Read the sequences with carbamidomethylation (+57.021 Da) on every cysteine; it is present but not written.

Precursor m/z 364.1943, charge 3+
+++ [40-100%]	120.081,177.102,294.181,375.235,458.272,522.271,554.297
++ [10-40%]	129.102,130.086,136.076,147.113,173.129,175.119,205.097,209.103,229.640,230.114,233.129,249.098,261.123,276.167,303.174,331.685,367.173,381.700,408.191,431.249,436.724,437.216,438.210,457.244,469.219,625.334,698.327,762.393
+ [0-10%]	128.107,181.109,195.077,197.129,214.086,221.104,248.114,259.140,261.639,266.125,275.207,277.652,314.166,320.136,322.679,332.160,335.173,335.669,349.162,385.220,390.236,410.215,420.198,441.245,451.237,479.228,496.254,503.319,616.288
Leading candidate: VTQHAPYFK
Confidence: almost certain
Could also be: nothing close
Mods: none
Calculated monoisotopic mass: 1089.5607 Da
Precursor error: +0.3 ppm
Matched intensity: 45%
Cleavages seen: 7 of 8
Protein: Thioredoxin-dependent peroxide reductase, mitochondrial (PRDX3, P30048)
Fragment assignments:
Imm-F	120.081
y1-18	129.102
y1-17	130.086
Imm-Y	136.076
y1	147.113
a2	173.129
y4^2	277.652
y2	294.181
int. APY	332.160
int. TQH-18	349.162
int. TQH	367.173
y6^2	381.700
int. PYF	408.191
y7-17^2	437.216
int. TQHA	438.210
y3	457.244
int. HAPY	469.219
int. APYF	479.228
y8^2	496.254
y4	554.297
y5	625.334
y6	762.393

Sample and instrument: Species of origin: Homo sapiens. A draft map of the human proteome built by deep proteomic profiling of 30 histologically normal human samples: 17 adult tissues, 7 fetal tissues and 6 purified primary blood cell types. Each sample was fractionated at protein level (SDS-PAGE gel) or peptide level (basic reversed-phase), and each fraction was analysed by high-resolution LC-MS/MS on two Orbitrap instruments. Sample details: clinical group: histologically normal; time: fetal; material: gut; extract: basic reversed-phase peptide fractionation; method: basic reversed-phase fractionation, LTQ Orbitrap Elite; fraction: 09. Note that fragmentation was by HCD.